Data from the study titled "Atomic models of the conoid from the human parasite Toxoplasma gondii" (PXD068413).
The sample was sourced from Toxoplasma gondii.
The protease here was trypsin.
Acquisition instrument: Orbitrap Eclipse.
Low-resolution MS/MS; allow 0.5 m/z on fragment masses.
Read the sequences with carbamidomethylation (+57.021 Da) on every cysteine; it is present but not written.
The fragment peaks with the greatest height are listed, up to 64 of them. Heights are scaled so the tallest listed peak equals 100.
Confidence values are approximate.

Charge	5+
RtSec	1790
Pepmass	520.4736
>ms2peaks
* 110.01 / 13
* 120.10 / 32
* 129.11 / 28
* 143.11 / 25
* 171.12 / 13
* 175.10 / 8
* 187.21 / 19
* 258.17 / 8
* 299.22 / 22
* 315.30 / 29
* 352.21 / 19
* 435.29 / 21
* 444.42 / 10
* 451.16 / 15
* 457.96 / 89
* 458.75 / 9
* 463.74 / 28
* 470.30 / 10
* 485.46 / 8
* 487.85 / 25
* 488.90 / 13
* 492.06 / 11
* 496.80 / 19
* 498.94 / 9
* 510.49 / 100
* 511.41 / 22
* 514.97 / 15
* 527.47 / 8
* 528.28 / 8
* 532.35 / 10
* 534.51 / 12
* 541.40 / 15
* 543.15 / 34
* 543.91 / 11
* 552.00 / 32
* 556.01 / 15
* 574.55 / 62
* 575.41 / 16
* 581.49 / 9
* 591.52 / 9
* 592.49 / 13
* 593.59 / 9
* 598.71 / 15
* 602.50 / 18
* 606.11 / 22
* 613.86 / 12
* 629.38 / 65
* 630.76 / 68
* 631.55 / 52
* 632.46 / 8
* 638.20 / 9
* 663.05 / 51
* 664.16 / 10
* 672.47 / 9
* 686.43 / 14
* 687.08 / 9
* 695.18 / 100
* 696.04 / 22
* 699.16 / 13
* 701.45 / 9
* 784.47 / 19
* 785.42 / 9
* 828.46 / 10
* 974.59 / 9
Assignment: TLHVVTHHGVENATQSVLRDEQK (prob. 99%)
Mods: none | Intensity explained: 28% | Backbone bonds with an ion: 10 of 22 | Protein match: Uncharacterized protein (TGME49_225690, S8G5U5) | Position in protein: 1287-1309 | Observed mass: 2597.332 Da
Assignments: y7^2+ = 444.42 | y8^2+ = 487.85 | y9^2+ = 552.00 | y10^2+ = 602.50 | y11^2+ = 638.20 | y12^2+ = 695.18 | b3 = 352.21 | b4 = 451.16 | b9^2+ = 492.06 | b10^2+ = 541.40 | b11^2+ = 606.11 | b12^2+ = 663.05 | y2-NH3 = 258.17 | a2 = 187.21 | y12^3+ or b8^2+ = 463.74 | y8 or y17^2+ = 974.59 | imm(H) = 110.01